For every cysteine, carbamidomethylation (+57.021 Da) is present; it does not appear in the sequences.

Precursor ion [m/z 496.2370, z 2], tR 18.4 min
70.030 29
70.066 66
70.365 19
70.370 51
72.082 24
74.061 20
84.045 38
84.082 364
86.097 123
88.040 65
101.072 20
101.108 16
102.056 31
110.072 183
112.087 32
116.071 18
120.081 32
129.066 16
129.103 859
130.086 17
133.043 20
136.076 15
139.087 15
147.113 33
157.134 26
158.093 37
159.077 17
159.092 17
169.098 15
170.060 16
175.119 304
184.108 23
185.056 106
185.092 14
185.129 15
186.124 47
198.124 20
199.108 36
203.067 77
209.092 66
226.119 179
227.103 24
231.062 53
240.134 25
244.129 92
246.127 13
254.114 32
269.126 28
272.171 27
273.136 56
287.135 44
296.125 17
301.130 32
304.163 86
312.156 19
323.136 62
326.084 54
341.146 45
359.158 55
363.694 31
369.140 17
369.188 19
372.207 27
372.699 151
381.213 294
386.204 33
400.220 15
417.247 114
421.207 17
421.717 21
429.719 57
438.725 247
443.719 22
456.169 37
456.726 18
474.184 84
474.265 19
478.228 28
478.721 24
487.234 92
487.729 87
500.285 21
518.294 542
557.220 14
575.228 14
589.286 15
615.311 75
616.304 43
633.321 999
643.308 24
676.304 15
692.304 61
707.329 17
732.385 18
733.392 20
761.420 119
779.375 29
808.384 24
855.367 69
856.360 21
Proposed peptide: DDKDTIER
Confidence in the match: 99%
Mods: none
Elemental formula: C39H66N12O18
Monoisotopic mass: 990.4618 Da
Error: -2.4 ppm
Intensity explained: 60%
Bond coverage: 7 of 7
Protein's organism: Mus musculus
Precursor neutral mass: 990.459 Da
Residues whose order the peaks leave open: none
Fragment matches: y5 (633.32), y4 (518.29), Imm-K-NH3 (84.08), y1 (175.12), y6²⁺ (381.21), y7²⁺ (438.73), y6-NH3²⁺ (372.70), Imm-L/I (86.10), y6 (761.42), y3 (417.25), precursor-H2O²⁺ (487.23), int. DK (244.13), precursor-NH3²⁺ (487.73), y2 (304.16), b4 (474.18), a2 (203.07), y5-H2O (615.31), a1 (88.04), y7-H2O²⁺ (429.72), b3 (359.16), b2 (231.06), b3-H2O (341.15), y2-NH3 (287.14), Imm-E-H2O (84.05), y1-NH3 (158.09), b4-H2O (456.17), Imm-R-NH3 (112.09), Imm-E (102.06), y6-H2O²⁺ (372.21), y4-H2O (500.29), Imm-T (74.06), Imm-K (101.11), y3-NH3 (400.22), b5 (575.23), b5-H2O (557.22)

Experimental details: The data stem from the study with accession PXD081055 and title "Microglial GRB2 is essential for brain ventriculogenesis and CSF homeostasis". The sample was prepared from Mus musculus. Recorded for this sample: material: whole brain; genotype: wild type (Grb2 fl/fl control). Proteolytic enzyme: trypsin. Instrument: Q Exactive Plus, HCD.